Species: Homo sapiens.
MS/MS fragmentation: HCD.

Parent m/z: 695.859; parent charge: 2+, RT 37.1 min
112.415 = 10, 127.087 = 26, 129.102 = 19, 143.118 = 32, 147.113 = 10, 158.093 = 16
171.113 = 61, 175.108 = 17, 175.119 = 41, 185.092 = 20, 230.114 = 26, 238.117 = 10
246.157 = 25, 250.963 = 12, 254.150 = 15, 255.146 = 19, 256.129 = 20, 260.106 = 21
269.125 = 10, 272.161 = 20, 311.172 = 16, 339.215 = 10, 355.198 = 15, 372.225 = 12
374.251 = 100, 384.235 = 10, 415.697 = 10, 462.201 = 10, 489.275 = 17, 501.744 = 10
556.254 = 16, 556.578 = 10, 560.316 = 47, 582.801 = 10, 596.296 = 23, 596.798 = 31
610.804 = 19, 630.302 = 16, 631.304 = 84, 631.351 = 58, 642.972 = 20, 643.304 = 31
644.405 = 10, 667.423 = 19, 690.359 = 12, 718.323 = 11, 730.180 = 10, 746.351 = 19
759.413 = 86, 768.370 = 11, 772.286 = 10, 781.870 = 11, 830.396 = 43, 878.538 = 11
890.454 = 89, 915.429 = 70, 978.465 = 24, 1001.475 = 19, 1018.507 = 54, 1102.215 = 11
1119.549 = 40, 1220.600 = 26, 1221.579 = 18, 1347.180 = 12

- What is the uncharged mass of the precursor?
  A neutral mass of 1389.703 Da follows from (m/z − 1.00728) × 2.

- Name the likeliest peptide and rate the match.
  VATTQMQAADARK
Match confidence: 0.99

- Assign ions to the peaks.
  y1+ (147.11), y3+ (374.25), y4+ (489.28), y5+ (560.32), y6+ (631.35), y7+ (759.41), y8+ (890.45), y9+ (1018.51), y10+ (1119.55), y11+ (1220.60), y11++ (610.80), b2+ (171.11), b3+ (272.16), y1-H2O+ (129.10), y9-NH3+ (1001.48), b3-H2O+ (254.15), b4-H2O+ (355.20), a2+ (143.12), int TQ (230.11), int QM (260.11), int TTQM (462.20)

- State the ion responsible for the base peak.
  The peak at m/z 374.251 is y3+: the last 3 residues (ARK), charge 1+.

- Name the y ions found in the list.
  y1, y3, y4, y5, y6, y7, y8, y9, y10 and y11.

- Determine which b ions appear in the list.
  b2 and b3.

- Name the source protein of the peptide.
  Aminopeptidase N (ANPEP, P15144), residues 207 to 219.